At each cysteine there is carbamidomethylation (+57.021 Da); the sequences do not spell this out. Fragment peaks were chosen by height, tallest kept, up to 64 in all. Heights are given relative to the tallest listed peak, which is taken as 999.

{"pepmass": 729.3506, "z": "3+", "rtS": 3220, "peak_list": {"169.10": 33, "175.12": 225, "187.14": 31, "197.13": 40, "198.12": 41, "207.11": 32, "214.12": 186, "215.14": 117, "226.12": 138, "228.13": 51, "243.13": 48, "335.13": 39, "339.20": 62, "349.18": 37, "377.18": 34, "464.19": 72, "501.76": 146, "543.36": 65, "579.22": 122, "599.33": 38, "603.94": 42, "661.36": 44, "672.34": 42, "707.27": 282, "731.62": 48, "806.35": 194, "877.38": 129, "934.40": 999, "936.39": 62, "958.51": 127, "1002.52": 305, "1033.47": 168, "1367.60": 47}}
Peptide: AAAYSK[GG]LGNYVGAVQDCER (prob. 0.99)
PTMs: a diglycine remnant of ubiquitin on K6 | Precursor mass error: +3.5 ppm | Matched intensity: 64% | Bonds covered: 11 of 18 | Protein match: Small glutamine-rich tetratricopeptide repeat-containing protein alpha (Sgta, Q8BJU0) | Taxon: Mus musculus | Measured neutral mass: 2185.030 Da
Marked peaks: y1 175.12, b3 214.12, int VQ 228.13, int GNY 335.13, a4 349.18, b4 377.18, y3 464.19, y4 579.22, y5 707.27, y6 806.35, y7 877.38, y8 934.40, y9 1033.47, y12 1367.60

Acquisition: The biological source of the sample is Mus musculus. Recorded for this sample: material: macrophages; treatment: lipopolysaccharide; extract: K-ε-GG ubiquitin remnant peptide enrichment. Enzyme: trypsin. How were the spectra acquired? On Q Exactive, using HCD.